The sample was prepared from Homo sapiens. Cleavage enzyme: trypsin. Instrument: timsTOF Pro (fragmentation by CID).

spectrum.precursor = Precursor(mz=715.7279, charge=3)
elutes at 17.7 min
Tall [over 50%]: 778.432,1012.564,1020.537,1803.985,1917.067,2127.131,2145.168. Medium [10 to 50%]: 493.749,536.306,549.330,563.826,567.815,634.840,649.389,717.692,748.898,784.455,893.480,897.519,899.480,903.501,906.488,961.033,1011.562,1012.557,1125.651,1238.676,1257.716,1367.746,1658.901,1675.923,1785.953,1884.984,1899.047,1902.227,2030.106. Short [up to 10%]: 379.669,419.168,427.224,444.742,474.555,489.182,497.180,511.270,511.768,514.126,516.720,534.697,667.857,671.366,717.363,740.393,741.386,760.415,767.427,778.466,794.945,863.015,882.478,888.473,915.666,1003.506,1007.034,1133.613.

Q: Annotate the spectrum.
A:
1020.537	y8
1917.067	y16
2145.168	p
1012.564	b9
1803.985	y15
778.432	y6
906.488	y7
649.389	y5
1675.923	y14
1785.953	y15-H2O
1367.746	b12
899.480	b8
1125.651	b10
1899.047	y16-H2O
1658.901	y14-NH3
536.306	y4
893.480	y15-H2O(2+)
748.898	b13(2+)
784.455	b7
767.427	b7-NH3
444.742	y7-H2O(2+)
1003.506	y8-NH3
888.473	y7-H2O
740.393	b13-NH3(2+)
1133.613	y9
760.415	y6-H2O
794.945	y13(2+)

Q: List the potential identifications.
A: VELQSKVDLLNQEIEFLK - high

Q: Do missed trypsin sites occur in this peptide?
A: Yes: after K6 (1 in all).

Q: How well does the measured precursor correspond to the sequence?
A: Calc. m/z 715.7316, error -5.1 ppm.

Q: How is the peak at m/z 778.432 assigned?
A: What appears at m/z 778.432 is y6, namely the last 6 residues (EIEFLK), charge 1+.